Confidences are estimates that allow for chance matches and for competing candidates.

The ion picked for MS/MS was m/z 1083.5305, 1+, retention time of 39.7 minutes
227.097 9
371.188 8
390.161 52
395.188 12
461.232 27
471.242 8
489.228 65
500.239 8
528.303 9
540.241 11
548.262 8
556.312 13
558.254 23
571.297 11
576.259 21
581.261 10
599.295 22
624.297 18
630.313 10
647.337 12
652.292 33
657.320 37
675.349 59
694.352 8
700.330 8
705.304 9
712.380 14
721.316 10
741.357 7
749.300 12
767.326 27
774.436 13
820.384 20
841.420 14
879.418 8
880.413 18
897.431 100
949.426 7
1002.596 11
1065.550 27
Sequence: SVPEYVYNL (90%)
Chemical formula: C51H74N10O16
Calculated monoisotopic mass: 1082.5284 Da
Precursor error: -4.8 ppm
Share of listed intensity explained: 63%
Cleavages seen: 3 of 8
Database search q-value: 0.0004
Measured neutral mass: 1082.523 Da
Order taken from the database: S1-V2, P3-Y5, Y7-L9
Fragment annotation: 390.161 -> internal PEY, 395.188 -> b4-H2O, 489.228 -> internal VPEY, 540.241 -> internal YVYN, 558.254 -> b5-H2O, 576.259 -> b5, 647.337 -> a6, 652.292 -> internal PEYVY, 657.320 -> b6-H2O, 675.349 -> b6, 820.384 -> b7-H2O, 879.418 -> y7-H2O, 880.413 -> y7-NH3, 897.431 -> y7, 1065.550 -> prec-H2O

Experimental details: Species: Homo sapiens. Sample details: material: pleural effusion cells; clinical group: epithelioid malignant pleural mesothelioma; extract: HLA class I peptides (W6/32 immunoprecipitation). Data were acquired on peptides that had not been treated with a protease. MS used: Bruker Daltonics timsTOF series.